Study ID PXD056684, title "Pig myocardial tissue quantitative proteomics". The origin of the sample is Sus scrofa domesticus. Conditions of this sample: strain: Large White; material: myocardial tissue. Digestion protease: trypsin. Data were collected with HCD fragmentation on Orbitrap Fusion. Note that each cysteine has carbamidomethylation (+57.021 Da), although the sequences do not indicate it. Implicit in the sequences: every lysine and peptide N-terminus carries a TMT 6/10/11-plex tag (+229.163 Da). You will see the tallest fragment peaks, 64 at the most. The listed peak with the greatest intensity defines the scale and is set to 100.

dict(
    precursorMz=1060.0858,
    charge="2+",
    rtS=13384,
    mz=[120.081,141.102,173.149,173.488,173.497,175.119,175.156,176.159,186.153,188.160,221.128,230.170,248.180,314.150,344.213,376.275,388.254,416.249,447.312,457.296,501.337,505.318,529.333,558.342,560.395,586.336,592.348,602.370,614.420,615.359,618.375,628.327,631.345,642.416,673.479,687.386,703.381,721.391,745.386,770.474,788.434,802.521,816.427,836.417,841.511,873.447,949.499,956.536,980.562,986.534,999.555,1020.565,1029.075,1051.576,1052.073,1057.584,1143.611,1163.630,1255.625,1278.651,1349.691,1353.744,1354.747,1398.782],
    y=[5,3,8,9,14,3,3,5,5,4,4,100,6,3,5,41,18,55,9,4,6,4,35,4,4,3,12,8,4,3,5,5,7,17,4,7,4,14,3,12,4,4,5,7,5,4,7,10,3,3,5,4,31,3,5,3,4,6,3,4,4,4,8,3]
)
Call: WIIQADTLLDESEK (prob. 99%)
Modified residues: only the fixed ones; Share of listed intensity explained: 63%; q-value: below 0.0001; Measured neutral mass: 2118.157 Da
What each peak is:
230.170  tag ion
376.275  y1
388.254  a1
416.249  b1
501.337  a2
505.318  y2
529.333  b2
592.348  y3
614.420  a3
642.416  b3
703.381  y4-H2O
721.391  y4
770.474  b4
836.417  y5
841.511  b5
949.499  y6
956.536  b6
1051.576  precursor-NH3++
1052.073  precursor-NH3++ iso1
1057.584  b7
1163.630  y8
1278.651  y9
1349.691  y10
1398.782  b10
Probably mixed in: NLTEEM[+15.9949]AGLDEIIAK/2 at m/z 1061.08, with y2 447.312, b2 457.296, b3 558.342, y3 560.395, y4 673.479, b4 687.386, y5 802.521, b5 816.427